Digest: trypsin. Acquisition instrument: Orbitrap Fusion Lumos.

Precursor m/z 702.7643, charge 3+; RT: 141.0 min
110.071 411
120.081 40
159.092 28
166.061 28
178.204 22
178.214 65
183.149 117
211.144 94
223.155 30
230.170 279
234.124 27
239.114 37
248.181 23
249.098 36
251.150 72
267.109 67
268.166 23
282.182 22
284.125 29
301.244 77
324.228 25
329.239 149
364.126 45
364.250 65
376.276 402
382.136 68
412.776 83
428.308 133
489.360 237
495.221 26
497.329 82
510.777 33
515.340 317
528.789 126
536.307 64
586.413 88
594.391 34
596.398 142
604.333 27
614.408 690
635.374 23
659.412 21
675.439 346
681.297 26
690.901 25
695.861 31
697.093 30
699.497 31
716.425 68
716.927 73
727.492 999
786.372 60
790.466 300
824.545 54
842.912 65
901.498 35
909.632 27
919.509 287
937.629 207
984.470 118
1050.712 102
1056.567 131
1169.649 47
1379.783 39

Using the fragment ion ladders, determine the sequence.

The precursor appears at m/z 702.7643 with charge 3+; its neutral mass is 2105.271 Da.

The y series goes from the C-terminus, and its starting value is water plus a proton (19.018):
y1 376.276: +357.258 = K(+229.16)
y2 489.360: +113.084 = L/I
y3 675.439: +186.079 = W
y4 790.466: +115.027 = D
y5 919.509: +129.043 = tentatively E
y6 1056.567: +137.058 = H
y7 1169.649: +113.082 = L/I
y9 1379.783: +210.134 = possibly L/I + P (order not shown)
Remaining mass between the last y ion and MH+: 726.50 = residues left unassigned

From the N-terminus, the b series, with one proton (1.007) as its origin:
b1 329.239: +328.232 = V with the terminal +229.16
b2 428.308: +99.069 = V
b3 515.340: +87.032 = S
b4 614.408: +99.068 = V
b5 727.492: +113.084 = L/I
b6 824.545: +97.053 = P
b7 937.629: +113.084 = L/I
b8 1050.712: +113.083 = L/I

Reading, N- to C-terminus: [+229.1629]-VVSVLPLLH<129.043>DWLK[+229.1629] (unresolved stretches are given as masses). L stands for leucine or isoleucine, which have the same mass.

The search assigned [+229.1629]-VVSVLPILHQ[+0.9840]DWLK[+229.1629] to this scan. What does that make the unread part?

129.043 = Q[+0.9840] (calculated 129.043)
The peptide's calculated mass is 2105.265 Da.

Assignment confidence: near certain
Interpreted peaks:
376.276  y1+
489.360  y2+
675.439  y3+
790.466  y4+
919.509  y5+
1056.567  y6+
528.789  y6++
1169.649  y7+
1379.783  y9+
329.239  b1+
428.308  b2+
515.340  b3+
614.408  b4+
727.492  b5+
824.545  b6+
937.629  b7+
1050.712  b8+
594.391  b9++
716.425  b11++
901.498  y5-H2O+
497.329  b3-H2O+
596.398  b4-H2O+
301.244  a1+
586.413  a4+
699.497  a5+
909.632  a7+
697.093  prec-NH3+++
183.149  internal-LP-CO
211.144  internal-LP
223.155  internal-LH-CO
239.114  internal-HQ[+0.9840]-CO
251.150  internal-LH
267.109  internal-HQ[+0.9840]
324.228  internal-LPI
382.136  internal-HQ[+0.9840]D
495.221  internal-LHQ[+0.9840]D
110.071  immonium H
159.092  immonium W
230.170  cleaved tag
716.927  b11++ isotope